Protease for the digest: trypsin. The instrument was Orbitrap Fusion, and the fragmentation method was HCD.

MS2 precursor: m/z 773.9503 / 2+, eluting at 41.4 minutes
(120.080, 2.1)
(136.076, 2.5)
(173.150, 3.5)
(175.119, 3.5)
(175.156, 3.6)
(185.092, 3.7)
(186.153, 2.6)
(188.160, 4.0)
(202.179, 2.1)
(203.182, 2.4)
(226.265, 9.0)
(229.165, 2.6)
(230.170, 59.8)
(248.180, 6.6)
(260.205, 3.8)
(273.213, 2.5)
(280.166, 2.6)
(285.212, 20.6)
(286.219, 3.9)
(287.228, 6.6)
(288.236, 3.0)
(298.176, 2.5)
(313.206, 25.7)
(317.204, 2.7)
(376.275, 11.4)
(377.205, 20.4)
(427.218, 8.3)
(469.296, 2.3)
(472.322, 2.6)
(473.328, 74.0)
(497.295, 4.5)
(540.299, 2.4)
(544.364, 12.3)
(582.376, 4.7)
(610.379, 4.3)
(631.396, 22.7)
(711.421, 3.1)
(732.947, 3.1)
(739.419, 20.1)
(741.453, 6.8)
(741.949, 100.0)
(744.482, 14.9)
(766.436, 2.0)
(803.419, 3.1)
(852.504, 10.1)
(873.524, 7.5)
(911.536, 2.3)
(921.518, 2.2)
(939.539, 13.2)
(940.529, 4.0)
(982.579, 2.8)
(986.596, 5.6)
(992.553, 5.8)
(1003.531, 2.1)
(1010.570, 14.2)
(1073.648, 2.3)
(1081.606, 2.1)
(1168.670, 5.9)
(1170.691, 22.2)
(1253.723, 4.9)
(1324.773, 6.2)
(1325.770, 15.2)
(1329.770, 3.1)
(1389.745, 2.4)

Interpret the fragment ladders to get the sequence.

In neutral form, the 2+ precursor at m/z 773.9503 has a mass of 1545.886 Da.

Starting from water plus a proton (19.018), the y series reads from the C-terminus:
y1 376.275: +357.257 = K(+229.16)
y2 473.328: +97.053 = P
y3 544.364: +71.036 = A
y4 631.396: +87.032 = S
y5 744.482: +113.086 = L/I
y6 873.524: +129.042 = E
y8 1073.648: +200.124 = a gap (could be L/I + S, or T + V, in either order)
y9 1170.691: +97.043 = P
Remainder from the last y ion to MH+: 376.20 = M(+15.99) with the terminal +229.16

b ladder from the N-terminus, baseline proton = 1.007:
b1 377.205: +376.198 = M(+15.99) with the terminal +229.16
b(n) 803.419: +426.214 = an unresolved gap
b(n) 1003.531: +200.112 = a gap (could be L/I + S, or T + V, in either order)
MH+ - H2O - last b ion: 525.35 = an unresolved gap

Together the steps give [+229.1629]-M[+15.9949]P[gap 200.124]ELSAPK[+229.1629], with each open stretch written as its mass. L stands for leucine or isoleucine, which have the same mass.

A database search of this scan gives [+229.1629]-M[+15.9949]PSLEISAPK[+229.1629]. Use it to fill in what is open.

The gap of 200.124 is SL, calculated 200.116.
Calculated mass 1545.884 Da; observed 1545.886 Da.

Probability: 99%
Fragment matches: 230.170 (whole tag); 280.166 (PSL-H2O internal); 298.176 (PSL internal); 376.275 (y1); 377.205 (b1); 427.218 (PSLE internal); 473.328 (y2); 497.295 (b3-CH4SO); 540.299 (PSLEI internal); 544.364 (y3); 610.379 (b4-CH4SO); 631.396 (y4); 739.419 (b5-CH4SO); 741.949 (p-CH4SO++); 744.482 (y5); 803.419 (b5); 852.504 (b6-CH4SO); 873.524 (y6); 939.539 (b7-CH4SO); 1003.531 (b7); 1010.570 (b8-CH4SO); 1073.648 (y8); 1170.691 (y9)